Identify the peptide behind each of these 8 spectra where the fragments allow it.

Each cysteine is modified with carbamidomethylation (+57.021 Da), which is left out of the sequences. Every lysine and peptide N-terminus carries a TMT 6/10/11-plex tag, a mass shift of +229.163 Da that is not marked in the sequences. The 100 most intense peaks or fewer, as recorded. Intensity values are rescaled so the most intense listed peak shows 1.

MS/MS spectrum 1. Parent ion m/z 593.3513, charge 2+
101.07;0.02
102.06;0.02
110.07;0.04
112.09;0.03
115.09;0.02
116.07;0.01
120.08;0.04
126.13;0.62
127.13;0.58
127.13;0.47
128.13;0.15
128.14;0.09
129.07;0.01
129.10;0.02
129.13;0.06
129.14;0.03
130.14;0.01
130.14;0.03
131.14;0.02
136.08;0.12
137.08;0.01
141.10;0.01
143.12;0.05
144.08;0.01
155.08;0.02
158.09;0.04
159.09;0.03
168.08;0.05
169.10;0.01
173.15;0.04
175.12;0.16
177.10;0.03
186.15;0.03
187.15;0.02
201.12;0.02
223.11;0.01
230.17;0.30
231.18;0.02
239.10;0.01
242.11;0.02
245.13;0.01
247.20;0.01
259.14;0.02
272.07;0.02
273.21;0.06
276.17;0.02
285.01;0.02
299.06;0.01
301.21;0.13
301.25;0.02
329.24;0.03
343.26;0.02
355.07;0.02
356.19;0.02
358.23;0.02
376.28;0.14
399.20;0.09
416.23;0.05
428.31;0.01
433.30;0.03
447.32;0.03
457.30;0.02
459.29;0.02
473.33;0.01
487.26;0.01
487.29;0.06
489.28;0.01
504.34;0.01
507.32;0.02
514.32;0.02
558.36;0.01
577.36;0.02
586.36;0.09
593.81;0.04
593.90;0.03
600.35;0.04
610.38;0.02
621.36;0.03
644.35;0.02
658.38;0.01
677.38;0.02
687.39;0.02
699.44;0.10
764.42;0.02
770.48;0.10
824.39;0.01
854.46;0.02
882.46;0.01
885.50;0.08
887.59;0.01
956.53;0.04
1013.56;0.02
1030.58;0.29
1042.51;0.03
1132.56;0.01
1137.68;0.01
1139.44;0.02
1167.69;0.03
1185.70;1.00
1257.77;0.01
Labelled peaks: 175.12 [y1 +R] | 416.23 [y4 +PGS] | 487.26 [y5 +A] | 600.35 [y6 +L] | 885.50 [y8 +WV] | 301.21 [b1 +A] | 487.29 [b2 +W] | 586.36 [b3 +V] | 699.44 [b4 +L] | 770.48 [b5 +A] | 158.09 [y1-NH3] | 245.13 [y2-NH3] | 399.20 [y4-NH3] | 273.21 [a1] | 459.29 [a2] | 558.36 [a3] | 1185.70 [p] | 242.11 [int(PGS)] | 112.09 [R-NH3 immonium] | 159.09 [W immonium] | 230.17 [whole tag] | 126.13 [reporter] | 127.13 [reporter] | 127.13 [reporter] | 128.13 [reporter] | 128.14 [reporter] | 129.13 [reporter] | 129.14 [reporter] | 130.14 [reporter] | 130.14 [reporter] | 131.14 [reporter] | 231.18 [whole tag iso1]
Match: AWVLAPGSR
Estimated confidence: 99%
Calculated mass: 1184.6869 Da
Precursor mass error: +1.0 ppm
From protein: DUF853 domain-containing protein (H16_A0917, Q0KD58)
Protein's organism: Cupriavidus necator
Precursor neutral mass: 1184.688 Da

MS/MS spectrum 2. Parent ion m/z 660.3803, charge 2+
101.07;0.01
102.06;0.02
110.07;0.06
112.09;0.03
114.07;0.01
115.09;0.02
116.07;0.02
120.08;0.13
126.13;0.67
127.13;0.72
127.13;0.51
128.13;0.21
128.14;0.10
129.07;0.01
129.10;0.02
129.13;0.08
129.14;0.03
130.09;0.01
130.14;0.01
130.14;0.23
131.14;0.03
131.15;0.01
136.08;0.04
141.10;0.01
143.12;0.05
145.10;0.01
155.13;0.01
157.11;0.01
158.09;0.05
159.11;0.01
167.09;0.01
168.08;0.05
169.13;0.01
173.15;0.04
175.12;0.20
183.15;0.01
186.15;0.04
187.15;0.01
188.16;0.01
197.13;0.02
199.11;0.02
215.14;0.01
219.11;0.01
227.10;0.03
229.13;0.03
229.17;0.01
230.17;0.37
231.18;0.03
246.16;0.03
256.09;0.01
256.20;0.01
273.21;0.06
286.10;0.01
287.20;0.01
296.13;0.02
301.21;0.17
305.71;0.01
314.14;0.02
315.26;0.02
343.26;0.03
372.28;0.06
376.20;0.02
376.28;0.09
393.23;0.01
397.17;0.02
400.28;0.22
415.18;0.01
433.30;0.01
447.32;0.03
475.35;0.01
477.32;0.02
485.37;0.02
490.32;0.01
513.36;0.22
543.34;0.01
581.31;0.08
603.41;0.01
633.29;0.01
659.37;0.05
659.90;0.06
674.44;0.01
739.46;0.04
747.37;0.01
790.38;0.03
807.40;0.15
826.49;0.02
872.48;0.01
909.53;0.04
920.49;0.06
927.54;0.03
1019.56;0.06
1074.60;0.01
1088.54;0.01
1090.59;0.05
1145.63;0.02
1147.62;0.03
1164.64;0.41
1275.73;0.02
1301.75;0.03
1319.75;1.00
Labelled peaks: 175.12 [y1 +R] | 246.16 [y2 +A] | 393.23 [y3 +F] | 581.31 [y5 +ST] | 807.40 [y7 +PE] | 920.49 [y8 +I] | 1019.56 [y9 +V] | 301.21 [b1 +A] | 400.28 [b2 +V] | 513.36 [b3 +I] | 739.46 [b5 +PE] | 826.49 [b6 +S] | 927.54 [b7 +T] | 1074.60 [b8 +F] | 157.11 [y1-H2O] | 158.09 [y1-NH3] | 229.13 [y2-NH3] | 376.20 [y3-NH3] | 790.38 [y7-NH3] | 909.53 [b7-H2O] | 273.21 [a1] | 372.28 [a2] | 485.37 [a3] | 1319.75 [p] | 296.13 [int(PES-H2O)] | 314.14 [int(PES)] | 415.18 [int(PEST)] | 633.29 [int(PESTFA)] | 102.06 [E immonium] | 112.09 [R-NH3 immonium] | 120.08 [F immonium] | 230.17 [whole tag] | 126.13 [reporter] | 127.13 [reporter] | 127.13 [reporter] | 128.13 [reporter] | 128.14 [reporter] | 129.13 [reporter] | 129.14 [reporter] | 130.14 [reporter] | 130.14 [reporter] | 131.14 [reporter] | 131.15 [reporter] | 231.18 [whole tag iso1]
Match: AVIPESTFAR
Estimated confidence: 99%
Calculated mass: 1318.7448 Da
Precursor mass error: +1.0 ppm
From protein: Isocitrate dehydrogenase [NADP] (icd2, Q0JZW1)
Protein's organism: Cupriavidus necator
Precursor neutral mass: 1318.746 Da

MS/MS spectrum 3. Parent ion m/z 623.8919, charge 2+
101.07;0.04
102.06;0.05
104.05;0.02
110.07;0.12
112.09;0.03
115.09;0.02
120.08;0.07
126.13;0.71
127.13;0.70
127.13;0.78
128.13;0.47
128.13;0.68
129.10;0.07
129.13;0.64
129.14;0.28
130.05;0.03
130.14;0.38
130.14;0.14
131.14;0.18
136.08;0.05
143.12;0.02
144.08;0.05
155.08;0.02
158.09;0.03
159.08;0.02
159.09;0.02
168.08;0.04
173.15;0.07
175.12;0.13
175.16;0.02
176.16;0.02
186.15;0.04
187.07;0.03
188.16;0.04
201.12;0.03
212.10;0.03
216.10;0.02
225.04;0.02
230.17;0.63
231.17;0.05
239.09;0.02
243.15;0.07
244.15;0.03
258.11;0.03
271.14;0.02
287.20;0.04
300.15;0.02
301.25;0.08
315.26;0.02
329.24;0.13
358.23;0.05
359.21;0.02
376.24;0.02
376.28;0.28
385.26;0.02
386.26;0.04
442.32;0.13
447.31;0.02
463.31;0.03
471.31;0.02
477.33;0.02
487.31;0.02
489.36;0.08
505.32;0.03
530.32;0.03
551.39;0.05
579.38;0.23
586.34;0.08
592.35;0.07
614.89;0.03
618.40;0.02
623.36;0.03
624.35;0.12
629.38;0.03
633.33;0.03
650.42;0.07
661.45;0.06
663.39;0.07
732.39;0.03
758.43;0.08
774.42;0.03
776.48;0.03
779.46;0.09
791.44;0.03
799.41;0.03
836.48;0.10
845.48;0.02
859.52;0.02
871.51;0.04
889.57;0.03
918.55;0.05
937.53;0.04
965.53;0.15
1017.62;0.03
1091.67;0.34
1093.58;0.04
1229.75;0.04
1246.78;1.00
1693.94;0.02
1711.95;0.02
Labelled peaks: 376.28 [y1 +K] | 489.36 [y2 +I] | 661.45 [y4 +TA] | 776.48 [y5 +D] | 889.57 [y6 +L] | 358.23 [b1 +Q] | 471.31 [b2 +L] | 586.34 [b3 +D] | 758.43 [b5 +TA] | 871.51 [b6 +I] | 614.89 [p-H2O 2+] | 1246.78 [p] | 101.07 [Q immonium] | 230.17 [whole tag] | 126.13 [reporter] | 127.13 [reporter] | 127.13 [reporter] | 128.13 [reporter] | 128.13 [reporter] | 129.13 [reporter] | 129.14 [reporter] | 130.14 [reporter] | 130.14 [reporter] | 131.14 [reporter] | 231.17 [whole tag iso1]
Match: QLDTAIK
Estimated confidence: 85%
Could also be: GLADTALK (5%)
Another sequence also explains some of the peaks.
Calculated mass: 1245.7698 Da
Precursor mass error: -0.5 ppm
From protein: Small ribosomal subunit protein bS18 (rpsR, Q0K9E7)
Protein's organism: Cupriavidus necator
Precursor neutral mass: 1245.769 Da

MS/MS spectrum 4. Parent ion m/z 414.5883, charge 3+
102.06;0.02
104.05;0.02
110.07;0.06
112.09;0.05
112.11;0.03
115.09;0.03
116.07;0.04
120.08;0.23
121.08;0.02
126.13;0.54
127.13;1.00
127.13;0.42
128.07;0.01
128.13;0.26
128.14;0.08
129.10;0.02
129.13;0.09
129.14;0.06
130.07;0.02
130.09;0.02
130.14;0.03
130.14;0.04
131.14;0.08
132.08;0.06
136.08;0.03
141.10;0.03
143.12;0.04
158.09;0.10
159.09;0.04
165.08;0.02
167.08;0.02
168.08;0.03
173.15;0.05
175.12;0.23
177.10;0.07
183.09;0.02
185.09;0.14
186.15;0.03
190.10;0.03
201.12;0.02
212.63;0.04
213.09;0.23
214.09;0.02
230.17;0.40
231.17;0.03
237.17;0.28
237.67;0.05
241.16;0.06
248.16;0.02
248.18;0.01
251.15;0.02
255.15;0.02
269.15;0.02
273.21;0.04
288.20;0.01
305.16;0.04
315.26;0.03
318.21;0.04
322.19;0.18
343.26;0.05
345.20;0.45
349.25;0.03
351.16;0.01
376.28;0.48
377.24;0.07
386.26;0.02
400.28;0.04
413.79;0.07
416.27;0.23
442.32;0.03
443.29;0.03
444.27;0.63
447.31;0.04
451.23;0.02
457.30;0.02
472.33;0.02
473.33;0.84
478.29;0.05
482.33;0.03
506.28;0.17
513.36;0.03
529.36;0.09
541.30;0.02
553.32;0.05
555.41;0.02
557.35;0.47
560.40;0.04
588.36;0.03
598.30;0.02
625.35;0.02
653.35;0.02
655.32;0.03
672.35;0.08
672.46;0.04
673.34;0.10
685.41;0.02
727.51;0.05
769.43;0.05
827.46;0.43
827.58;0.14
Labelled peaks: 376.28 [y1 +K] | 473.33 [y2 +P] | 237.17 [y2 2+] | 588.36 [y3 +D] | 685.41 [y4 +P] | 345.20 [b1 +D] | 444.27 [b2 +V] | 557.35 [b3 +L] | 769.43 [b5 +PD] | 416.27 [a2] | 529.36 [a3] | 185.09 [int(PD-CO)] | 213.09 [int(PD)] | 230.17 [whole tag] | 126.13 [reporter] | 127.13 [reporter] | 127.13 [reporter] | 128.13 [reporter] | 128.14 [reporter] | 129.13 [reporter] | 129.14 [reporter] | 130.14 [reporter] | 130.14 [reporter] | 131.14 [reporter] | 214.09 [int(PD) iso1] | 231.17 [whole tag iso1] | 237.67 [y2 2+ iso1]
Match: DVLPDPK
Estimated confidence: 95%
Calculated mass: 1240.7433 Da
Precursor mass error: -0.2 ppm
From protein: Small ribosomal subunit protein uS7 (rpsG, Q0K610)
Protein's organism: Cupriavidus necator
Precursor neutral mass: 1240.743 Da

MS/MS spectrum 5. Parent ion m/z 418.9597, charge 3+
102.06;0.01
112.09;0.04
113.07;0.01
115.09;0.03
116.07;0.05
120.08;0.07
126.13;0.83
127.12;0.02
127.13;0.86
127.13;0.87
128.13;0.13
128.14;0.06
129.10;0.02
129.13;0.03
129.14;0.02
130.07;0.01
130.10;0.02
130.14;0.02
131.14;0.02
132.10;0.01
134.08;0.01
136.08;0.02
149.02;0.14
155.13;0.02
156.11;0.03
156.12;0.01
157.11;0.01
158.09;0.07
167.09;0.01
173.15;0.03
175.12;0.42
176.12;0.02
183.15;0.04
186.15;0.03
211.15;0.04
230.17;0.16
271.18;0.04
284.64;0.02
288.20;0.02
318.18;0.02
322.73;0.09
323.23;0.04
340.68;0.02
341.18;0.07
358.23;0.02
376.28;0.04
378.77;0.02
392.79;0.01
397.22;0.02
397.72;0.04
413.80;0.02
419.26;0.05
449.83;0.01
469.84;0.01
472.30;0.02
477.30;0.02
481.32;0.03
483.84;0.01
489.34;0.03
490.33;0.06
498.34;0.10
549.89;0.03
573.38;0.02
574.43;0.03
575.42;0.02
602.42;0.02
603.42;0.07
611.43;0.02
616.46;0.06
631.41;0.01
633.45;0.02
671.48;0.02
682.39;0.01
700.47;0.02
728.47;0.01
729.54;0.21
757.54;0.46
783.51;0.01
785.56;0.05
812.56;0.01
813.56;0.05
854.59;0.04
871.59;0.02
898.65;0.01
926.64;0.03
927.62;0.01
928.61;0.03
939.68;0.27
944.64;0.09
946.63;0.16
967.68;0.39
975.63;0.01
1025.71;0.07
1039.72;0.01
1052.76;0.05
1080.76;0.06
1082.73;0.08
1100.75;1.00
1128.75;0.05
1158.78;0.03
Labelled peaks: 175.12 [y1 +R] | 288.20 [y2 +L] | 498.34 [y4 +LP] | 611.43 [y5 +L] | 322.73 [b2 2+ +GK] | 757.54 [b3 +L] | 967.68 [b5 +LP] | 1080.76 [b6 +L] | 157.11 [y1-H2O] | 158.09 [y1-NH3] | 271.18 [y2-NH3] | 481.32 [y4-NH3] | 616.46 [a2] | 729.54 [a3] | 939.68 [a5] | 1052.76 [a6] | 112.09 [R-NH3 immonium] | 230.17 [whole tag] | 126.13 [reporter] | 127.12 [reporter] | 127.13 [reporter] | 127.13 [reporter] | 128.13 [reporter] | 128.14 [reporter] | 129.13 [reporter] | 129.14 [reporter] | 130.14 [reporter] | 131.14 [reporter] | 176.12 [y1 iso1] | 323.23 [b2 2+ iso1]
Match: GKLLPLR
Estimated confidence: 50%
Could also be: GKLPLLR (30%)
The order of two neighbouring residues is in doubt.
Precursor neutral mass: 1253.857 Da

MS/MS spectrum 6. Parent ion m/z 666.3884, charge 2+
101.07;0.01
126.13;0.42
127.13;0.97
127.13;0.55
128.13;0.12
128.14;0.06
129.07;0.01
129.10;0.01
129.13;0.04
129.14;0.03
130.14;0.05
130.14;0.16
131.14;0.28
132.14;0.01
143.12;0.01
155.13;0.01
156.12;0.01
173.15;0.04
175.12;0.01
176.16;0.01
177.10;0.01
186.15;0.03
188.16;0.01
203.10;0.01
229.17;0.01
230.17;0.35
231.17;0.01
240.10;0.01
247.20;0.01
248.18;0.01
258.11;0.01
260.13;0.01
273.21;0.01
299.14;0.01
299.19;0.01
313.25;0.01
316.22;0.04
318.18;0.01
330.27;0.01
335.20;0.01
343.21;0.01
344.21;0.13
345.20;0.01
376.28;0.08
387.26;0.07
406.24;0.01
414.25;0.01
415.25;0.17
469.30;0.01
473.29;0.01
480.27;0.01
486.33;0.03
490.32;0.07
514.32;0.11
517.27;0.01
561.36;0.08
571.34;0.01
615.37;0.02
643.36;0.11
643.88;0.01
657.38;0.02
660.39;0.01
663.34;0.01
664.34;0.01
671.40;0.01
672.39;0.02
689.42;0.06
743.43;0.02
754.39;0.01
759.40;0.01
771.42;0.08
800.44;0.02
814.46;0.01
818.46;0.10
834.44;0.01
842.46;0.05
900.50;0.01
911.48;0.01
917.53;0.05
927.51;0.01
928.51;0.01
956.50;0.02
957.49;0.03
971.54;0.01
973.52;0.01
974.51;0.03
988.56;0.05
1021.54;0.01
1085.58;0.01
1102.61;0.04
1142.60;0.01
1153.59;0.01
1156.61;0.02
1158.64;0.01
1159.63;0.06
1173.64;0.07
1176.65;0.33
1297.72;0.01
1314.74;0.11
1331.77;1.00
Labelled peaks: 376.28 [y1 +K] | 490.32 [y2 +N] | 561.36 [y3 +A] | 689.42 [y4 +Q] | 818.46 [y5 +E] | 917.53 [y6 +V] | 988.56 [y7 +A] | 344.21 [b1 +N] | 415.25 [b2 +A] | 514.32 [b3 +V] | 643.36 [b4 +E] | 771.42 [b5 +Q] | 842.46 [b6 +A] | 956.50 [b7 +N] | 473.29 [y2-NH3] | 671.40 [y4-H2O] | 672.39 [y4-NH3] | 800.44 [y5-H2O] | 900.50 [y6-NH3] | 971.54 [y7-NH3] | 754.39 [b5-NH3] | 316.22 [a1] | 387.26 [a2] | 486.33 [a3] | 615.37 [a4] | 743.43 [a5] | 814.46 [a6] | 928.51 [a7] | 657.38 [p-H2O 2+] | 1331.77 [p] | 101.07 [Q immonium] | 230.17 [whole tag] | 126.13 [reporter] | 127.13 [reporter] | 127.13 [reporter] | 128.13 [reporter] | 128.14 [reporter] | 129.13 [reporter] | 129.14 [reporter] | 130.14 [reporter] | 130.14 [reporter] | 131.14 [reporter] | 132.14 [reporter iso1] | 231.17 [whole tag iso1]
Match: NAVEQANK
Estimated confidence: 99%
Calculated mass: 1330.7611 Da
Precursor mass error: +0.9 ppm
From protein: Nucleotide-binding protein H16_A3060 (H16_A3060, Q0K786)
Protein's organism: Cupriavidus necator
Precursor neutral mass: 1330.762 Da

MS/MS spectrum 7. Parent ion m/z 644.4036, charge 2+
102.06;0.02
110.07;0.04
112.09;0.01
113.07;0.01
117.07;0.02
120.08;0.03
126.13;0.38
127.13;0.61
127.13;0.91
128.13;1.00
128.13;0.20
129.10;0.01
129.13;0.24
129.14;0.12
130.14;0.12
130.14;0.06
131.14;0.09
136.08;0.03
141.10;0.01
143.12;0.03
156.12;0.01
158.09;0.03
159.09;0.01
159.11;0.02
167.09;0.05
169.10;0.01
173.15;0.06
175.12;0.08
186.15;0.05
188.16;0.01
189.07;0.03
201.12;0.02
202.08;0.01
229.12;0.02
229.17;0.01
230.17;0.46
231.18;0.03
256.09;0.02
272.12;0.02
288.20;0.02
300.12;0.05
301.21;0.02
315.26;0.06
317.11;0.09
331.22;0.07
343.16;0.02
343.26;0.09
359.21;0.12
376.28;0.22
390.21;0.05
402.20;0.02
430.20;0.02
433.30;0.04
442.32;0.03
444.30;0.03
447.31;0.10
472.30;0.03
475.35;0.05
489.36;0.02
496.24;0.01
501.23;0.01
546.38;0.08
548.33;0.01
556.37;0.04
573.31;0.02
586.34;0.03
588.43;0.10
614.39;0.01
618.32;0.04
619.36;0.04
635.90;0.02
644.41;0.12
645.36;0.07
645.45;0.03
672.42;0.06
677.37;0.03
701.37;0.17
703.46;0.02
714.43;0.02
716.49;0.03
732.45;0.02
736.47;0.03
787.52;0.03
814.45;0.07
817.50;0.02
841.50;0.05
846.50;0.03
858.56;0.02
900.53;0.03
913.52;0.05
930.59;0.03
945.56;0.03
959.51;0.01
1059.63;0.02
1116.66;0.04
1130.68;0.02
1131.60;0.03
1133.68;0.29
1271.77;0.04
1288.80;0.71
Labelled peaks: 376.28 [y1 +K] | 447.31 [y2 +A] | 619.36 [y4 +GD] | 732.45 [y5 +I] | 846.50 [y6 +N] | 945.56 [y7 +V] | 343.26 [b1 +L] | 442.32 [b2 +V] | 556.37 [b3 +N] | 841.50 [b6 +IGD] | 315.26 [a1] | 635.90 [p-NH3 2+] | 644.41 [p 2+] | 230.17 [whole tag] | 126.13 [reporter] | 127.13 [reporter] | 127.13 [reporter] | 128.13 [reporter] | 128.13 [reporter] | 129.13 [reporter] | 129.14 [reporter] | 130.14 [reporter] | 130.14 [reporter] | 131.14 [reporter] | 231.18 [whole tag iso1]
Match: LVNIGDAK
Estimated confidence: 99%
Calculated mass: 1286.7964 Da
Precursor mass error: -2.9 ppm
From protein: Aminotransferase class I/II-fold pyridoxal phosphate-dependent enzyme (metY2, Q0JZ13)
Protein's organism: Cupriavidus necator
Precursor neutral mass: 1286.793 Da

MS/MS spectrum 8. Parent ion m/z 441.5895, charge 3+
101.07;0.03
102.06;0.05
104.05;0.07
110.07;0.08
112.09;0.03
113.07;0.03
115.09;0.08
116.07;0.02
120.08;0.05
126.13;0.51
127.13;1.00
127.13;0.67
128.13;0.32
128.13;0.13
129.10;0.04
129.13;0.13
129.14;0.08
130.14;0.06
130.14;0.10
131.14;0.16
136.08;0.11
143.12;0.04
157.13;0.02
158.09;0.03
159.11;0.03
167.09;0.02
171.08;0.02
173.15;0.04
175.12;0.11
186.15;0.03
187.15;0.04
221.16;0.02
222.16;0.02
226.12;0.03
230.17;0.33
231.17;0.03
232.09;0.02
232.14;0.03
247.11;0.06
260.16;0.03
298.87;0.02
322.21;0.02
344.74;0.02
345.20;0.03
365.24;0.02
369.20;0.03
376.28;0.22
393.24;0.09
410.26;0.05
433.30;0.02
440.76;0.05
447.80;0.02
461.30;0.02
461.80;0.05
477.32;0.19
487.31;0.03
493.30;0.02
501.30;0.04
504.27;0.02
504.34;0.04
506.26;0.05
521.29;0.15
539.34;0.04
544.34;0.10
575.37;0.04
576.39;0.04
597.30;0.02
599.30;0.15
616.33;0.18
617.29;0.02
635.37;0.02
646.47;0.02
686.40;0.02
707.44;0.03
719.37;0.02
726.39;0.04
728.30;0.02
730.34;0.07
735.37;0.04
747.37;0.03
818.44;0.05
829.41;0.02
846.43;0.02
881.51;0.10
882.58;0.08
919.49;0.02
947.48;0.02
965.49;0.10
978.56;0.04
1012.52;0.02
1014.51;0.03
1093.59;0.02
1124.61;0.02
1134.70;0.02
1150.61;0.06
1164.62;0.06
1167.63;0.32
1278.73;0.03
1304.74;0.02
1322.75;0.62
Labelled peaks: 376.28 [y1 +K] | 477.32 [y2 +T] | 576.39 [y3 +V] | 707.44 [y4 +M] | 978.56 [y6 +RD] | 345.20 [b1 +D] | 501.30 [b2 +R] | 616.33 [b3 +D] | 747.37 [b4 +M] | 846.43 [b5 +V] | 947.48 [b6 +T] | 599.30 [b3-NH3] | 730.34 [b4-NH3] | 829.41 [b5-NH3] | 719.37 [a4] | 818.44 [a5] | 919.49 [a6] | 1322.75 [p] | 104.05 [M immonium] | 112.09 [R-NH3 immonium] | 230.17 [whole tag] | 126.13 [reporter] | 127.13 [reporter] | 127.13 [reporter] | 128.13 [reporter] | 128.13 [reporter] | 129.13 [reporter] | 129.14 [reporter] | 130.14 [reporter] | 130.14 [reporter] | 131.14 [reporter] | 231.17 [whole tag iso1]
Match: DRDMVTK
Estimated confidence: 99%
Calculated mass: 1321.7430 Da
Precursor mass error: +2.8 ppm
From protein: Large ribosomal subunit protein bL17 (rplQ, Q0K646)
Protein's organism: Cupriavidus necator
Precursor neutral mass: 1321.747 Da

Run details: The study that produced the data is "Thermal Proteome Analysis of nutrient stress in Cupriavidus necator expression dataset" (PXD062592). Species sampled: Cupriavidus necator H16. For digestion, trypsin was used. Measured on Q Exactive. Fragment m/z values are singly charged equivalents where a charge could be assigned, and as recorded otherwise.